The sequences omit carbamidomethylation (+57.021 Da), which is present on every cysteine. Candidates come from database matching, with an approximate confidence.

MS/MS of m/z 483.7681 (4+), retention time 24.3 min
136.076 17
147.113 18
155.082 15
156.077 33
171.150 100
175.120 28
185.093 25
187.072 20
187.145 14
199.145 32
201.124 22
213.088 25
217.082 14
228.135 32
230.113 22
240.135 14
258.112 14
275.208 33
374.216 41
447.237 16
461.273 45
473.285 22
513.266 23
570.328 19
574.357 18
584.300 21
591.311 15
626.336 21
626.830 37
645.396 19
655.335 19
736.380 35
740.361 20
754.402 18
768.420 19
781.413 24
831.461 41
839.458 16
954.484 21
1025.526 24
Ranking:
#1 VEKITLNM[Oxidation]GVGEAIADKK [90%]
Mods: oxidation on M8; Elemental formula: C83H146N22O28S; Monoisotopic mass: 1931.0398 Da; Explained intensity: 19%; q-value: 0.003; Residues the ladder does not order: V1-V10, G11-E12, A15-D16
Fragment matches:
136.076 17 ?
147.113 18 y1
155.082 15 ?
156.077 33 ?
171.150 100 ?
175.120 28 ?
185.093 25 ?
187.072 20 ?
187.145 14 ?
199.145 32 ?
201.124 22 a2
213.088 25 ?
217.082 14 ?
228.135 32 ?
230.113 22 ?
240.135 14 ?
258.112 14 ?
275.208 33 y2
374.216 41 ?
447.237 16 ?
461.273 45 y4
473.285 22 ?
513.266 23 ?
570.328 19 ?
574.357 18 y5
584.300 21 ?
591.311 15 ?
626.336 21 ?
626.830 37 ?
645.396 19 y6
655.335 19 ?
736.380 35 ?
740.361 20 ?
754.402 18 ?
768.420 19 ?
781.413 24 ?
831.461 41 y8
839.458 16 ?
954.484 21 ?
1025.526 24 ?

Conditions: Peptides were generated by digestion with trypsin. Acquisition: HCD on Q Exactive HF.